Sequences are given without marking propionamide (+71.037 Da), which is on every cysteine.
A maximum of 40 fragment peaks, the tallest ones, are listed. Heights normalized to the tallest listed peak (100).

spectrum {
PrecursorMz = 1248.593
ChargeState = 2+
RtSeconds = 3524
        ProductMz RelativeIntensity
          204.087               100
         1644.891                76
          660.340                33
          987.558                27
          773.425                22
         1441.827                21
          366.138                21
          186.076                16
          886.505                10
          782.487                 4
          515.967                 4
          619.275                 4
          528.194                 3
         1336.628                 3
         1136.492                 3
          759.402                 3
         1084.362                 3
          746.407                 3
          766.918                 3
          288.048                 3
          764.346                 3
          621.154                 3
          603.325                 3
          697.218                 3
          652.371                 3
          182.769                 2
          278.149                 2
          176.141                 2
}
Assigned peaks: 278.15 -> y2 | 603.33 -> y5 | 660.34 -> y6 | 773.43 -> y7 | 886.51 -> y8 | 987.56 -> y9 | 782.49 -> b7 | 652.37 -> b6-NH3 | 186.08 -> HexNAc-H2O oxonium | 204.09 -> HexNAc oxonium | 366.14 -> HexHexNAc oxonium | 528.19 -> Hex2HexNAc oxonium | 1441.83 -> Y0 | 1644.89 -> Y1
Call: LNN[+1054.3700]ITIIGPLDMK (prob. 0.90)
Mods: an N-glycan of composition HexNAc2Hex4 on N3 | Elemental formula: C104H178N18O49S | Monoisotopic mass: 2495.1711 Da | Matched intensity: 89% | Cleavages seen: 6 of 12 | From protein: Transmembrane protein 106B (TMEM106B, Q9NUM4) | Order taken from the database: L1-I4, P9-D11, M12-K13

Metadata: Sample species: Homo sapiens. Sample details: material: brain tissue, Brodmann area 39; extract: sarkosyl-insoluble fraction; clinical group: progressive supranuclear palsy. Digestion enzyme: trypsin. These are HCD spectra acquired on Q Exactive HF.